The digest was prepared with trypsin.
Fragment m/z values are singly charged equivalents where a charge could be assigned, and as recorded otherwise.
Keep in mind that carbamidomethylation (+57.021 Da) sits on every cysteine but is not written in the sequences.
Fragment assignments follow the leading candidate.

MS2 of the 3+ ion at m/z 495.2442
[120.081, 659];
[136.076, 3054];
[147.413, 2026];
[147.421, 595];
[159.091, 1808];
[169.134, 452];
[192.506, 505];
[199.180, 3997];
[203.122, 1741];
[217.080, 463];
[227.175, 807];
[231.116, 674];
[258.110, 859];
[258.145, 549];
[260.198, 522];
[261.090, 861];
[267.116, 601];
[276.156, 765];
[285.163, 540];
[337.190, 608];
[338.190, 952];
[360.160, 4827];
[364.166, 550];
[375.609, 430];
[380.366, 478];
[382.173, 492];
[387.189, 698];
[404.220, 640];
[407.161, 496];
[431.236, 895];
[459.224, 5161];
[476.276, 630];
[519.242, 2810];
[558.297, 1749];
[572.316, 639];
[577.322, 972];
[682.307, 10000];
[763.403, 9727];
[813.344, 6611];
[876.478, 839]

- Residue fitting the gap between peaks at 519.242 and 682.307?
  With a residue mass of 163.063, tyrosine (Y) matches the gap of 163.065.

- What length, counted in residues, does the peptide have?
  12 residues.

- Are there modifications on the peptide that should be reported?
  Nope.

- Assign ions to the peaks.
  {"276.156": "y2", "519.242": "y4", "682.307": "y5", "813.344": "y6", "231.116": "b2", "360.160": "b3", "459.224": "b4", "558.297": "b5", "258.145": "y2-H2O", "387.189": "y3-NH3", "203.122": "a2", "431.236": "a4", "258.110": "int(QE)", "261.090": "int(ME)", "136.076": "Imm-Y"}

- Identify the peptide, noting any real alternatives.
  VMEVVIMYDQEK
Estimated confidence: 99%

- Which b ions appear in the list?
  b2, b3, b4 and b5.

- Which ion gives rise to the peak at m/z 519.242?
  m/z 519.242 is assigned as y4, that is, the last 4 residues (DQEK), charge 1+.